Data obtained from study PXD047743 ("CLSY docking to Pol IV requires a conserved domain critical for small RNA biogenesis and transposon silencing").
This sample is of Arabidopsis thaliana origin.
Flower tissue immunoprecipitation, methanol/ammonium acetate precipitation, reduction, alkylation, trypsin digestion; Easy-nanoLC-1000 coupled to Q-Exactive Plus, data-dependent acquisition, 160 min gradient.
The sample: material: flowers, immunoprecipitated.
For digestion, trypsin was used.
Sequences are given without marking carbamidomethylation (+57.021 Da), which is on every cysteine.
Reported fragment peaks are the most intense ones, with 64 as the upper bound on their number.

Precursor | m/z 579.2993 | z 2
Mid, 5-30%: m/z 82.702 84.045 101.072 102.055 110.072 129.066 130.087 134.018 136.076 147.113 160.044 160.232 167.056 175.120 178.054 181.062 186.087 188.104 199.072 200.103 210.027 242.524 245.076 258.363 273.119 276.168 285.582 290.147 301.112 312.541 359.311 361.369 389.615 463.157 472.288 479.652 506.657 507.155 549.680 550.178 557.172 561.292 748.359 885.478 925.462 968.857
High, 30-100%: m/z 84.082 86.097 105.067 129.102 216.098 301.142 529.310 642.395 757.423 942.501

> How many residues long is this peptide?
The peptide is 11 residues long.

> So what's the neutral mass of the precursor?
That works out to 1156.584 Da: (m/z − 1.00728) × 2.

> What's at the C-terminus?
Arginine, written R.

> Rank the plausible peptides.
SQGQDLGPVTR (99%)

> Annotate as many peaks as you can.
84.05 = Q-NH3 immonium; 86.10 = L/I immonium; 101.07 = Q immonium; 175.12 = y1; 186.09 = internal QG; 188.10 = a2; 199.07 = b2-NH3; 216.10 = b2; 273.12 = b3; 276.17 = y2; 301.11 = internal GQD; 472.29 = y4; 529.31 = y5; 642.40 = y6; 757.42 = y7; 885.48 = y8; 942.50 = y9